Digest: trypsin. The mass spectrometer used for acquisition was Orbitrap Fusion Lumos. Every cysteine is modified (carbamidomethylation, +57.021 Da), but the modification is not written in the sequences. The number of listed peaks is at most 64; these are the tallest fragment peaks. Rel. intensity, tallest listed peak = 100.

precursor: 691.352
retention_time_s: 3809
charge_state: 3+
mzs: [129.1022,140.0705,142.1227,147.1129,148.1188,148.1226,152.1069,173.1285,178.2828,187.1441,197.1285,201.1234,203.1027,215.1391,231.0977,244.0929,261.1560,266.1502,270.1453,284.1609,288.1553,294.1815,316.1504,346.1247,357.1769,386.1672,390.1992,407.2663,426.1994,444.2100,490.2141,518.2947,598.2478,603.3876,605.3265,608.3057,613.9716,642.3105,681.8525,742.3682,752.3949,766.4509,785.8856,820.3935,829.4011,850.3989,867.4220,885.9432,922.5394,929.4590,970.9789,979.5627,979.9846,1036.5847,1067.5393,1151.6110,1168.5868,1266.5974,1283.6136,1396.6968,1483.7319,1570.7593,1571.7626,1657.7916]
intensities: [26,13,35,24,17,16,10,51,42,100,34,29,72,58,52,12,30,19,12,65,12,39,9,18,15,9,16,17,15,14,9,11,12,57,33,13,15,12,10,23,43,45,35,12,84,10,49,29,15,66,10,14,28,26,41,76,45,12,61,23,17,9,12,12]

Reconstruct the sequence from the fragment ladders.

At charge 3+, a precursor m/z of 691.352 gives a neutral mass of 2071.034 Da.

y ladder as read from the C-terminus, with water plus a proton (19.018) as the base:
y1 147.1129: +128.0951 = K
y2 261.1560: +114.0431 = N
y3 390.1992: +129.0432 = E
y4 518.2947: +128.0955 = K
y5 605.3265: +87.0318 = S
y6 752.3949: +147.0684 = F
y7 867.4220: +115.0271 = D
y9 1067.5393: +200.1173 = perhaps L/I + S, or T + V (order unknown)
y10 1168.5868: +101.0475 = T
y11 1283.6136: +115.0268 = D
y12 1396.6968: +113.0832 = L/I
y13 1483.7319: +87.0351 = S
y14 1570.7593: +87.0274 = S
y15 1657.7916: +87.0323 = S
Last y ion to whole peptide (MH+): 414.25 = a stretch of undetermined residues

These steps get as far as [414.25 Da]SSSLDT[200.1173 Da]DFSKENK, leaving the gaps open. Mass does not tell L from I, so L stands for either.

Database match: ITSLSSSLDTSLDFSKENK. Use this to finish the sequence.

ITSL accounts for the 414.25 gap (calc. 414.248).
SL accounts for the 200.1173 gap (calc. 200.116).
Whole peptide: calculated 2071.032 Da, measured 2071.034.

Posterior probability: 0.99
Marked peaks: 147.1129 y1+; 261.1560 y2+; 390.1992 y3+; 518.2947 y4+; 605.3265 y5+; 752.3949 y6+; 867.4220 y7+; 1067.5393 y9+; 1168.5868 y10+; 1283.6136 y11+; 642.3105 y11++; 1396.6968 y12+; 1483.7319 y13+; 742.3682 y13++; 1570.7593 y14+; 785.8856 y14++; 1657.7916 y15+; 829.4011 y15++; 885.9432 y16++; 929.4590 y17++; 979.9846 y18++; 215.1391 b2+; 129.1022 y1-H2O+; 850.3989 y7-NH3+; 1266.5974 y11-NH3+; 820.3935 y15-H2O++; 970.9789 y18-H2O++; 197.1285 b2-H2O+; 284.1609 b3-H2O+; 187.1441 a2+; 173.1285 internal SL-CO; 201.1234 internal SL; 244.0929 internal EN; 270.1453 internal SLS-H2O; 288.1553 internal SLS; 316.1504 internal SLD; 1571.7626 y14+ iso1